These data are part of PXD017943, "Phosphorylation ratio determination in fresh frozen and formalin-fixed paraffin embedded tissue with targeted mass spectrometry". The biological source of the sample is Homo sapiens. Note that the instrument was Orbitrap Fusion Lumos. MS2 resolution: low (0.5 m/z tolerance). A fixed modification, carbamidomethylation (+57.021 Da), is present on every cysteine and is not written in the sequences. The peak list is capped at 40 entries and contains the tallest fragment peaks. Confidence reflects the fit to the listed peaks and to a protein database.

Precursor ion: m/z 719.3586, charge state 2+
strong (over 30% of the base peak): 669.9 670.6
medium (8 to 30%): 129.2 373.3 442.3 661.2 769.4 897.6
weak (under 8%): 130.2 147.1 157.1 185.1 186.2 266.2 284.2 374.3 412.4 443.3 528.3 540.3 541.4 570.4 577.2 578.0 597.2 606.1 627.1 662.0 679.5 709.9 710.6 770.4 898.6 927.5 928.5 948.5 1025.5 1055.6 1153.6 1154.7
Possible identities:
* SPVKEEVKS(ph)PEK selected as M+1 (strong)
* RQLLQEQES(ph)VK (very weak)
Modified residues: phosphorylation on S9; Calculated monoisotopic mass: 1435.6960 Da; Explained intensity: 53%; Bonds covered: 8 of 11; Residues the ladder does not order: S1-P2, E6-V7, P10-E11
Annotation for the first candidate:
129.2 y1-H2O
147.1 y1
185.1 b2
266.2 b3-H2O
284.2 b3
373.3 y3
374.3 y3 M+1
412.4 b4
442.3 y4-H3PO4
443.3 y4-H3PO4 M+1
528.3 y9-H3PO4 2+
540.3 y4
541.4 b5
570.4 y5-H3PO4
669.9 p-H3PO4 2+
709.9 p-H2O 2+
769.4 b7
770.4 b7 M+1
897.6 b8
898.6 b8 M+1
927.5 y8-H3PO4
928.5 y8-H3PO4 M+1
1025.5 y8
1055.6 y9-H3PO4
1153.6 y9
1154.7 y10-H3PO4